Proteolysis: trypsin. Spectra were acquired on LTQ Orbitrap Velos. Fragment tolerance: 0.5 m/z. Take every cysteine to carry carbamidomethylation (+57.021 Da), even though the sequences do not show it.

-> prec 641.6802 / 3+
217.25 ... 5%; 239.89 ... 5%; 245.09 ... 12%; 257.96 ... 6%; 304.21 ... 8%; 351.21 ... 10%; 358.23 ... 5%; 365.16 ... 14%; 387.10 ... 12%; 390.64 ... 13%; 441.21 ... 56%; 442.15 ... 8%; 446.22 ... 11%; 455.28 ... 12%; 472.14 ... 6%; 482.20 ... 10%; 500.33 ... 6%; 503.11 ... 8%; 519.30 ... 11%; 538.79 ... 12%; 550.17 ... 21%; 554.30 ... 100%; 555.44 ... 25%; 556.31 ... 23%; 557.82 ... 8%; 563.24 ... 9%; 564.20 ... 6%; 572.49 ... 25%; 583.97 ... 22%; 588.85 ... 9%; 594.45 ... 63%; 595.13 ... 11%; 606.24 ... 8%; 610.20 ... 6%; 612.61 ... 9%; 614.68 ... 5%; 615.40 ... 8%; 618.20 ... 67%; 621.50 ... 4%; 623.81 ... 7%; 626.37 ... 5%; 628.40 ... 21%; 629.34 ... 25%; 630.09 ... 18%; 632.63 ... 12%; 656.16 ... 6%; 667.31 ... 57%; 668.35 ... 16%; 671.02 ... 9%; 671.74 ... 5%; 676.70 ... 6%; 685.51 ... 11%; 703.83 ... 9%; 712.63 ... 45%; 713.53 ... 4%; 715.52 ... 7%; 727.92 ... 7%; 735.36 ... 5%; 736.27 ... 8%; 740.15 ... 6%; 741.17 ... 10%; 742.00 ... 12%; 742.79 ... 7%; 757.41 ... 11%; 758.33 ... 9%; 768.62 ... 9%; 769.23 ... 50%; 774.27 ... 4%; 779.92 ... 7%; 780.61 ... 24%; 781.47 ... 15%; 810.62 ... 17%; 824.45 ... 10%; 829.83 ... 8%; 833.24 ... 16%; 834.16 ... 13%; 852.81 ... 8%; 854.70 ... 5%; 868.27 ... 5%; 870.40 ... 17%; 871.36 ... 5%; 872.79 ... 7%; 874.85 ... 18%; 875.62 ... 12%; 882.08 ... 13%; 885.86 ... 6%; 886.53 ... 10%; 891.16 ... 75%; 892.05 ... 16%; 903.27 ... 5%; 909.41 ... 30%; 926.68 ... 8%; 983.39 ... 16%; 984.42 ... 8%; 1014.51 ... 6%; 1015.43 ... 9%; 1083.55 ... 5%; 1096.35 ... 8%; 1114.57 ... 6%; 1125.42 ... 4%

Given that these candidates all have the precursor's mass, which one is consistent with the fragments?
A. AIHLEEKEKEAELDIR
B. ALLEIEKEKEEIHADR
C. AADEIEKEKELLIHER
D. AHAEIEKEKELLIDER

AADEIEKEKELLIHER, listed as C.

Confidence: 99%
Assignments: 257.96 = b3, 304.21 = y2, 387.10 = b4, 441.21 = y3, 442.15 = y3 M+1, 455.28 = y7^2+, 482.20 = b5-H2O, 500.33 = b5, 519.30 = y8^2+, 554.30 = y4, 555.44 = y4 M+1, 572.49 = b10^2+, 583.97 = y9^2+ or b15^3+, 594.45 = y14^3+, 618.20 = y15^3+, 629.34 = b6, 667.31 = y5, 668.35 = y5 M+1, 685.51 = b12^2+, 712.63 = y11^2+, 742.00 = b13^2+, 757.41 = b7, 769.23 = y12^2+, 780.61 = y6, 781.47 = y6 M+1, 810.62 = b14^2+, 874.85 = b15^2+, 886.53 = b8, 891.16 = y14^2+, 909.41 = y7, 926.68 = y15^2+, 1014.51 = b9